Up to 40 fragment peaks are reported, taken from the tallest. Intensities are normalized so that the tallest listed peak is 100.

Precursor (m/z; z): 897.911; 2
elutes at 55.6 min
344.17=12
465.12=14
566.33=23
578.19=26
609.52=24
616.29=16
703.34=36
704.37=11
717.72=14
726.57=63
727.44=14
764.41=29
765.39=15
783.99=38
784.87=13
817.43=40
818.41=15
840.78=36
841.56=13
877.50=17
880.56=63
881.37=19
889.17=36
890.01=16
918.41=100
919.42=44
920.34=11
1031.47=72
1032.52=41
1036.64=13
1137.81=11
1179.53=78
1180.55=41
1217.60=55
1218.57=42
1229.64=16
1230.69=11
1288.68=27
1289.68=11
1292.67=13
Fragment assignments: y4 566.33, y5 703.34, y6 817.43, y7 918.41, y8 1031.47, y9 1217.60, y9++ 609.52, y10 1288.68, y11++ 726.57, y12++ 783.99, y13++ 840.78, b3 344.17, b5 578.19, b6 764.41, b7 877.50, b10 1229.64, prec-H2O++ 889.17, y5 13C 704.37, b6 13C 765.39, y6 13C 818.41, y7 13C 919.42, y8 13C 1032.52, y9 13C 1218.57, b10 13C 1230.69, y10 13C 1289.68
Best hit: DIDYAWITNHYNNR
Confidence: 0.99
Calculated mass: 1793.8121 Da
Share of listed intensity explained: 71%
Precursor neutral mass: 1793.807 Da

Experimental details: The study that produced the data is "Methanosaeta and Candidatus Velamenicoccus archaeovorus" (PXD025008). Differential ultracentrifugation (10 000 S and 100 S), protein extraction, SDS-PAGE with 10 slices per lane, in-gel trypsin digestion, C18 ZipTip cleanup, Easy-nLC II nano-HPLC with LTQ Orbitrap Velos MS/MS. Sample conditions: run type: fraction series; organism: Methanosaeta and Candidatus Velamenicoccus archaeovorus (enrichment culture); material: cells; medium: methanogenic medium with limonene as carbon source; fraction: gel slice 10. Proteins were proteolysed with trypsin. Fragmentation: CID; instrument: LTQ Orbitrap Velos. Fragment m/z values are accurate only to about 0.5.